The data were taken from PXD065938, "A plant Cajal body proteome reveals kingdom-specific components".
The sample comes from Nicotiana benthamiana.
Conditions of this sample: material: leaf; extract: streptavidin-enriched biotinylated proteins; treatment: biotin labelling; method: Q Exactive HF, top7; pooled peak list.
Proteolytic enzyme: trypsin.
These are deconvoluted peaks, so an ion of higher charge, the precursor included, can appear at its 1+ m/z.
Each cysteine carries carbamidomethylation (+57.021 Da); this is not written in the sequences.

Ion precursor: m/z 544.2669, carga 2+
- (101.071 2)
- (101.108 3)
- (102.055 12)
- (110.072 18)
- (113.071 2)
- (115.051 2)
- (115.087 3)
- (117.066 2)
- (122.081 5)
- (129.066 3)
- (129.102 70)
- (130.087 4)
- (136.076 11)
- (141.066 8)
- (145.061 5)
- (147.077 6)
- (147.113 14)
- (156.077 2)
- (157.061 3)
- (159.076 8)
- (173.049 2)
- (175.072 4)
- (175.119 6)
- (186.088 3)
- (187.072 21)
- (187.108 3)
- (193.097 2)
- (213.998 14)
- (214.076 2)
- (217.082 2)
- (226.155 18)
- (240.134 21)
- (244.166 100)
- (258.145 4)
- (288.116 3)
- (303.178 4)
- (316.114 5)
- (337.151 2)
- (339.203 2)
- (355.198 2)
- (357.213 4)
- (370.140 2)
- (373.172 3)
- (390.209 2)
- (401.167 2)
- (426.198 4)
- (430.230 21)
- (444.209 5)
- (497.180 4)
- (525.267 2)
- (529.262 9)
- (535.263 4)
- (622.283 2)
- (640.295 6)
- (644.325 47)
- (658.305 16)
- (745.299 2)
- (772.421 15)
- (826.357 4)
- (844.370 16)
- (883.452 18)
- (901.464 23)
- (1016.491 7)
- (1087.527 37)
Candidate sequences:
* ADEKVDGEPK (very high, 99%)
Modifications: none | Formula: C45H74N12O19 | Precursor error: -0.1 ppm | Explained intensity: 79% | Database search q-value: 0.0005 | Residues whose order the peaks leave open: V5-D6, G7-E8
Explained peaks: [(244.166, "y2"), (129.102, "y1-H2O"), (644.325, "y6"), (1087.527, "p"), (901.464, "y8"), (240.134, "int(EK-H2O)"), (187.072, "b2"), (430.230, "y4"), (883.452, "y8-H2O"), (226.155, "y2-H2O"), (844.370, "b8"), (658.305, "b6"), (772.421, "y7"), (147.113, "y1"), (102.055, "imm E"), (159.076, "a2"), (1016.491, "y9"), (640.295, "b6-H2O"), (316.114, "b3"), (444.209, "b4"), (130.087, "y1-NH3"), (826.357, "b8-H2O"), (426.198, "b4-H2O"), (258.145, "int(EK)"), (535.263, "p-H2O^2+"), (357.213, "int(EKV)"), (101.108, "imm K"), (288.116, "a3"), (373.172, "int(DEK)"), (339.203, "int(EKV-H2O)"), (401.167, "int(VDGE)"), (525.267, "b5-H2O"), (355.198, "y3-H2O")]